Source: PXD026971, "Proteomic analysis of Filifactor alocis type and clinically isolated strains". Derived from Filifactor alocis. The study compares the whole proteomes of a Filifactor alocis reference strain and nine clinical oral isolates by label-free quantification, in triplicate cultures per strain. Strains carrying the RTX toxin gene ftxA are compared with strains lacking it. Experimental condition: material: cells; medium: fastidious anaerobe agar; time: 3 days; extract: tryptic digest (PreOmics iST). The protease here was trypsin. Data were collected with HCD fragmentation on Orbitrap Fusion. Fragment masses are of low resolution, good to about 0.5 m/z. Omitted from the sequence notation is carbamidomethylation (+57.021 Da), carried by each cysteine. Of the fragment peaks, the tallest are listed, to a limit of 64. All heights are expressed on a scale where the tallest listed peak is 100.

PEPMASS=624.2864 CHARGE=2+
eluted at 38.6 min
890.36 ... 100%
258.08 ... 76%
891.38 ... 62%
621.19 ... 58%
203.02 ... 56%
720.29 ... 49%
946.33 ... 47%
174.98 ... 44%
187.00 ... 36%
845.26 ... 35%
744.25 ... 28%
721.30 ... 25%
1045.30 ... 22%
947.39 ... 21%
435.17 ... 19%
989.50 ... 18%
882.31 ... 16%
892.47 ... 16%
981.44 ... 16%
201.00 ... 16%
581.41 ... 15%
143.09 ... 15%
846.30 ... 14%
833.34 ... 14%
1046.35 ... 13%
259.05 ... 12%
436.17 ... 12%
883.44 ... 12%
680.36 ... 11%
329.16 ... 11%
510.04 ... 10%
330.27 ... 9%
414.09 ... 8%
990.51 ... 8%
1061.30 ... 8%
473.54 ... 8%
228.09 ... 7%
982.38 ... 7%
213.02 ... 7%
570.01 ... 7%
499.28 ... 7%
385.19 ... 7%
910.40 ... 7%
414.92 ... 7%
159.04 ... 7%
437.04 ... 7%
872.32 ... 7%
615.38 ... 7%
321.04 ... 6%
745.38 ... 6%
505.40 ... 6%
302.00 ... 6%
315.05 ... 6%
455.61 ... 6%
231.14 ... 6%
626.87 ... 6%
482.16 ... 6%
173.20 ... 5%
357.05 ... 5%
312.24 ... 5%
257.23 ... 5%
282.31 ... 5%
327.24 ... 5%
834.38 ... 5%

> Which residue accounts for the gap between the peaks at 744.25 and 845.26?
Gap of 101.01 observed, consistent with residue mass 101.05 for threonine (T).

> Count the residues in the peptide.
Peptide length = 11 residues.

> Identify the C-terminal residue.
K = lysine.

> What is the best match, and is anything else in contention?
AMVTTYAM[Oxidation]TDK [very high, 99%]

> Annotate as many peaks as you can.
174.98 -> a2, 203.02 -> b2, 302.00 -> b3, 385.19 -> b4-H2O, 414.09 -> y7-H2O^2+, 510.04 -> y4, 615.38 -> prec-H2O^2+, 720.29 -> b7-H2O, 721.30 -> b7-H2O iso1, 744.25 -> y6, 745.38 -> y6 iso1, 845.26 -> y7, 846.30 -> y7 iso1, 946.33 -> y8, 947.39 -> y8 iso1, 1045.30 -> y9, 1046.35 -> y9 iso1

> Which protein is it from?
ATP-dependent zinc metalloprotease FtsH (ftsH, D6GSH1), residues 511 to 521.

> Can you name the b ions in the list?
b2 and b3.

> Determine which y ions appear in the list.
y4, y6, y7, y8 and y9.